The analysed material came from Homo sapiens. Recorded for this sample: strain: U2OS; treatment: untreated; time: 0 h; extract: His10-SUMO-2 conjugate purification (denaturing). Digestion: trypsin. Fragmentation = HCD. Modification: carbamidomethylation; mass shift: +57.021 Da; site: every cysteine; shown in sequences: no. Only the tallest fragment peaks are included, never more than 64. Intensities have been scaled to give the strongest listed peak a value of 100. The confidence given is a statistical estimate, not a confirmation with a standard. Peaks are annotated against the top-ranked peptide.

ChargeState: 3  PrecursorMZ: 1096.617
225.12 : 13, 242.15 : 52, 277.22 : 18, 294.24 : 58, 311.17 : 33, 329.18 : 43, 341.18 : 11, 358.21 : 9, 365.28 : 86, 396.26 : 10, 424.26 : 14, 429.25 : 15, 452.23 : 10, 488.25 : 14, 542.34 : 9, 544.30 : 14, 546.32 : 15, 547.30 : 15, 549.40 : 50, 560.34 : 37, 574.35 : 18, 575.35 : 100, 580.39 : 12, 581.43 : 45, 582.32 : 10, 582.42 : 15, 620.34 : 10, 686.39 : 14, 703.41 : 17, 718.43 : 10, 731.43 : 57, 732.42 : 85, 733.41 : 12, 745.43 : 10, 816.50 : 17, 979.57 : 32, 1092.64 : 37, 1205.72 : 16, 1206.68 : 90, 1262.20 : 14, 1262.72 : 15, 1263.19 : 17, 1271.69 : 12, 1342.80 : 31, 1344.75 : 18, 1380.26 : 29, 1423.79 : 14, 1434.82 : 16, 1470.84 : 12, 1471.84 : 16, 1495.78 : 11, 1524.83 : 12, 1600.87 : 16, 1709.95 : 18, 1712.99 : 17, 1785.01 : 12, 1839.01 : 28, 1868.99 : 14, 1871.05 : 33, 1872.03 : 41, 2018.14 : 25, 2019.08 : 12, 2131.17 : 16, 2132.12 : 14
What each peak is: y5 575.35; y6 703.41; y7 816.50; y8 979.57; y9 1092.64; y10 1205.72; y11 1342.80; y12 1470.84; y14 1712.99; y16 1871.05; y17 2018.14; y18 2131.17; y21(2+) 1206.68; b2 242.15; b3 329.18; y6-NH3 686.39; y22-NH3(2+) 1262.20; b2-NH3 225.12; b3-H2O 311.17; b4-H2O 424.26; b6-H2O 582.32; internal PFL 358.21; internal PFLA 429.25; y12 isotope 1471.84
Plausible peptides: {"LQSLSAFQPALLFSALEQHILYLQPFLAK selected as M+1": "low", "LQSLSAFQ(+0.98)PALLFSALEQHILYLQPFLAK": "very low", "LQSLSAFQPALLFSALEQ(+0.98)HILYLQPFLAK": "very low"}
Source protein: MAP3K12-binding inhibitory protein 1 (MBIP, Q9NS73); Location: 60-88; Taxon: Homo sapiens; Observed mass: 3286.829 Da (M+1 peak)